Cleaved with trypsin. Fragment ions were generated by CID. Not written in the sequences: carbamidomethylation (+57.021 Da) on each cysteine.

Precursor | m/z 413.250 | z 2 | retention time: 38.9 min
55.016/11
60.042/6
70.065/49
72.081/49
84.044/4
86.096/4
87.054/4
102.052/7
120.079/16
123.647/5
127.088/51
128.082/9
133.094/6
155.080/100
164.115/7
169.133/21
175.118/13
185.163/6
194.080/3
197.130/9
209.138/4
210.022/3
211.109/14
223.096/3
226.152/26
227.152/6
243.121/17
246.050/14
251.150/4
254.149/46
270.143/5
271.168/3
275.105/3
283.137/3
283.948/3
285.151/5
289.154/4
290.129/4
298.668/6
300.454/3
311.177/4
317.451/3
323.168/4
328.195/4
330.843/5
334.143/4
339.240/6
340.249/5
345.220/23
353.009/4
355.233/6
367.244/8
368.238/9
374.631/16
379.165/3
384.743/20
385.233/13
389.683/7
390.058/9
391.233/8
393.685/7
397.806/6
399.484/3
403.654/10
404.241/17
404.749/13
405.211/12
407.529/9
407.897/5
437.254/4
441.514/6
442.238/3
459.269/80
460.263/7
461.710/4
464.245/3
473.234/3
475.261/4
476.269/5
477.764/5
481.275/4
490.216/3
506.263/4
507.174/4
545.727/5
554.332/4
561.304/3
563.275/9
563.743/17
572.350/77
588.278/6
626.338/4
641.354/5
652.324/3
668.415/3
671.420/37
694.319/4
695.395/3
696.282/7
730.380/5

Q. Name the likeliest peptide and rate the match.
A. {"GPVLNGLR": "99%"}

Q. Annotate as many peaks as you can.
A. b2 (155.080); y4 (459.269); y5 (572.350); a2 (127.088); immonium P (70.065); immonium V (72.081); b3 (254.149); y6 (671.420); a3 (226.152); y3 (345.220); y7^2+ (384.743); p-18^2+ (404.241); y1 (175.118); immonium L/I (86.096); y3-17 (328.195); b5 (481.275); immonium N (87.054); b5-17 (464.245); y4-17 (442.238)

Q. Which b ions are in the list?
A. b2, b3 and b5.

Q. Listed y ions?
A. y1, y3, y4, y5, y6 and y7.